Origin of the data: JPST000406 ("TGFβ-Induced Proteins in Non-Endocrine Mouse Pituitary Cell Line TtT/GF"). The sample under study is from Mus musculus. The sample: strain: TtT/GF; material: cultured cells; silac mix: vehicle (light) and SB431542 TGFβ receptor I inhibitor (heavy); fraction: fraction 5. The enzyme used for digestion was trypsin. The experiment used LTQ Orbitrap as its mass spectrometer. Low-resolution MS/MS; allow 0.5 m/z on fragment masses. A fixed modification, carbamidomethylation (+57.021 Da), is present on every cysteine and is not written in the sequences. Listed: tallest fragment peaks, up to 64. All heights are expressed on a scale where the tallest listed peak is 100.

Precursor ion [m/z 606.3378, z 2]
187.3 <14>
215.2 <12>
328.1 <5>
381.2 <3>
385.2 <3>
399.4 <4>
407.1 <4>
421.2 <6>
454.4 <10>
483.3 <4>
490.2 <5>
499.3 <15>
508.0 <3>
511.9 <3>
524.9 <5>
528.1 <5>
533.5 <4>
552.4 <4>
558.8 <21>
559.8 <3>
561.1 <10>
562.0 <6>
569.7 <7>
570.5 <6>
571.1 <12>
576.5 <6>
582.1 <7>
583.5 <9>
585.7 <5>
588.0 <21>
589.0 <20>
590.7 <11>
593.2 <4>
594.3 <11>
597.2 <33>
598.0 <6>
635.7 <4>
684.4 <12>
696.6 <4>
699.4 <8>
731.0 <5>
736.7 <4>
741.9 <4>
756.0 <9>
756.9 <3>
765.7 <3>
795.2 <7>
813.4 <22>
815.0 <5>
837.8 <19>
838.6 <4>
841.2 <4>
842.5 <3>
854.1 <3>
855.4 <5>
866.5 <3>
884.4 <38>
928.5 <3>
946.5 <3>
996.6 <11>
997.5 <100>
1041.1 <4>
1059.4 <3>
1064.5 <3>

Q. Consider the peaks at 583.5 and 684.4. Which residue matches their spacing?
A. The separation is 100.9, consistent with threonine (T) at residue mass 101.0.

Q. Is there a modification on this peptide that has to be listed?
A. Yes, it has a heavy SILAC label on K11.

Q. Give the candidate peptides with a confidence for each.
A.
- TILAETEGMLK[+6.0201] (confidence 99%)

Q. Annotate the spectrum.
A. 454.4: y4, 583.5: y5, 684.4: y6, 813.4: y7, 884.4: y8, 997.5: y9, 499.3: y9++, 215.2: b2, 399.4: b4, 946.5: b9, 866.5: y8-H2O, 381.2: b4-H2O, 928.5: b9-H2O, 187.3: a2, 597.2: precursor-H2O++

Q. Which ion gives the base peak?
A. m/z 997.5 corresponds to y9, i.e. the last 9 residues (LAETEGMLK), charge 1+.

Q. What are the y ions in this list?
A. y4, y5, y6, y7, y8 and y9.